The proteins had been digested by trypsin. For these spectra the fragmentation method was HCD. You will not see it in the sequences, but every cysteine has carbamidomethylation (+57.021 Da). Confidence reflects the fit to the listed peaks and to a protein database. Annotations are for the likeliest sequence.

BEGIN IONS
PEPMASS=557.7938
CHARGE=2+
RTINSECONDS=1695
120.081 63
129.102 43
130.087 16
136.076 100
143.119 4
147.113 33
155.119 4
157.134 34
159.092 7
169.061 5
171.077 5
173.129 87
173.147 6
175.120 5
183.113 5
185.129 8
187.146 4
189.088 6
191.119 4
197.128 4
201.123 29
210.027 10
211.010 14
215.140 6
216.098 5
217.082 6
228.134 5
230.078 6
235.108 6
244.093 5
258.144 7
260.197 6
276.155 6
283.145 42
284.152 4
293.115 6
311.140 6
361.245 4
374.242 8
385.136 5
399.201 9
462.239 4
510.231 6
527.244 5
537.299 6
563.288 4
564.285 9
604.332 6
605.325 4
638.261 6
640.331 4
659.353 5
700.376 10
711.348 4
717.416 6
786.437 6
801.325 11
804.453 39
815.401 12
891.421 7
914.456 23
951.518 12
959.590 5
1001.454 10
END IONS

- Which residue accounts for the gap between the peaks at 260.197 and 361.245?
  The gap is 101.048, which matches threonine (T), residue mass 101.048.

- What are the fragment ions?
  147.113 (y1), 260.197 (y2), 361.245 (y3), 604.332 (y5), 717.416 (y6), 804.453 (y7), 951.518 (y8), 311.140 (b2), 129.102 (y1-H2O), 130.087 (y1-NH3), 786.437 (y7-H2O), 283.145 (a2), 173.129 (int(SI-CO)), 183.113 (int(SI-H2O)), 187.146 (int(TI-CO)), 197.128 (int(TI-H2O)), 201.123 (int(SI)), 215.140 (int(TI)), 216.098 (int(NE-CO)), 228.134 (int(IN)), 235.108 (int(FS)), 244.093 (int(NE)), 462.239 (int(FSIN)), 120.081 (F immonium), 136.076 (Y immonium)

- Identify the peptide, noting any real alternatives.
  1) YFSINETIK (99%)

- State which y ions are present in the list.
  y1, y2, y3, y5, y6, y7 and y8.

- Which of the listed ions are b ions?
  b2.

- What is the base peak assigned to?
  The m/z 136.076 peak is Y immonium, meaning the immonium ion of tyrosine.

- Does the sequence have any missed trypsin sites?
  No.